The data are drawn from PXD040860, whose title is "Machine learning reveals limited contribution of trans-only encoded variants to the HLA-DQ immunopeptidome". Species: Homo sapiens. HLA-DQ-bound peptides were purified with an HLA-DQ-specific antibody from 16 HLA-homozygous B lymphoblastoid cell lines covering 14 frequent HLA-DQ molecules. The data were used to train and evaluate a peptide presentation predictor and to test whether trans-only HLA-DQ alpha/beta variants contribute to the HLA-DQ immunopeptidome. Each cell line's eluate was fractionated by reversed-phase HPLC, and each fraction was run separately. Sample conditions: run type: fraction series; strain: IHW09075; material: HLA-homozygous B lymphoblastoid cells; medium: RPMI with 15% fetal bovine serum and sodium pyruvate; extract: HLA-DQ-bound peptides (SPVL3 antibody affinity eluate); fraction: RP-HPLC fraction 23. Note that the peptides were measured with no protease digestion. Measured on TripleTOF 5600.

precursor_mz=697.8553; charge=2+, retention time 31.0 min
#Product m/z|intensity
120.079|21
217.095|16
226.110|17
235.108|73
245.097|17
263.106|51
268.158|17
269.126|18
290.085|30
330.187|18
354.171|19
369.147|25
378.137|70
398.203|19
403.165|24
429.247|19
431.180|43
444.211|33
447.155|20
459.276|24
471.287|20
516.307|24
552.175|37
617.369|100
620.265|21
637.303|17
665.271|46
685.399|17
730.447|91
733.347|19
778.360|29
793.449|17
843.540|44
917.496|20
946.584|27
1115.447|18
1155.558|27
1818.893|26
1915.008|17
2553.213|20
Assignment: DFDACLITKAGLQ - near certain
Molecular formula: C61H99N15O20S
Calculated monoisotopic mass: 1393.6912 Da
Bond coverage: 7 of 12
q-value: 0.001
Source protein: CD59 glycoprotein (CD59, P13987)
Organism: Homo sapiens
Order taken from the database: D1-F2, K9-Q13
What each peak is:
* 617.369 = y6
* 730.447 = y7
* 235.108 = a2
* 378.137 = b3
* 263.106 = b2
* 665.271 = b6
* 843.540 = y8
* 552.175 = b5
* 290.085 = internal-DAC
* 778.360 = b7
* 946.584 = y9
* 516.307 = y5
* 403.165 = internal-DACL
* 120.079 = imm F
* 330.187 = internal-CLI
* 245.097 = b2-H2O